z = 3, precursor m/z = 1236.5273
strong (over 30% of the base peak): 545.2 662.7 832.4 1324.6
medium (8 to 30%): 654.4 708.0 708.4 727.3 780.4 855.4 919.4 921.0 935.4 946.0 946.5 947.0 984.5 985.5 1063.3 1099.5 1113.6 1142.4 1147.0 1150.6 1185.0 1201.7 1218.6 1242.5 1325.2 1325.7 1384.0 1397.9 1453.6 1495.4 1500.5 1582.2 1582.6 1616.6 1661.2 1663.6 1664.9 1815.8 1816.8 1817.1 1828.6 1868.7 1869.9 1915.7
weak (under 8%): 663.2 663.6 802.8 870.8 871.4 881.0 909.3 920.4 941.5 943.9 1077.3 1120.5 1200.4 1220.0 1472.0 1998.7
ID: DVTAPVADTAGDEPNESDMEPLEPQDEFYPSGER
P(correct): 0.99
Modifications: none | Formula: C156H231N39O64S | Monoisotopic mass: 3706.5741 Da | Precursor mass error: -3.8 ppm | Backbone bonds with an ion: 15 of 33 | From protein: Zn(2)-C6 fungal-type domain-containing protein (AB1Y20_000950, A0AB34K6W8) | Organism: Prymnesium parvum | Precursor neutral mass: 3706.560 Da | Stretches of unproven order: D1-A4, P5-A7, D8-A10, G11-D12, N15-E16, S17-M19, P21-E23, P24-Q25, P30-R34
Peak assignments: 1324.6 is y11; 545.2 is y5; 832.4 is y14++; 662.7 is y11++; 1663.6 is y14; 1453.6 is y12 or b15; 1661.2 is y30++; 1113.6 is b12; 1915.7 is b19; 708.4 is y6; 1185.0 is y20++; 1099.5 is y9; 1384.0 is y24++; 1242.5 is b13; 984.5 is y8; 855.4 is y7; 1582.2 is b29++; 727.3 is y12++ or b15++; 654.4 is b7; 1582.6 is b16; 1500.5 is b28++; 941.5 is b10

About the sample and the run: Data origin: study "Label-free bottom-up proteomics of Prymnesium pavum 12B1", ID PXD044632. Sampled organism(s): Prymnesium parvum. The proteins underwent trypsin digestion. Data were collected with CID fragmentation on Orbitrap Fusion. The fragment scans are low resolution (about ±0.5 m/z).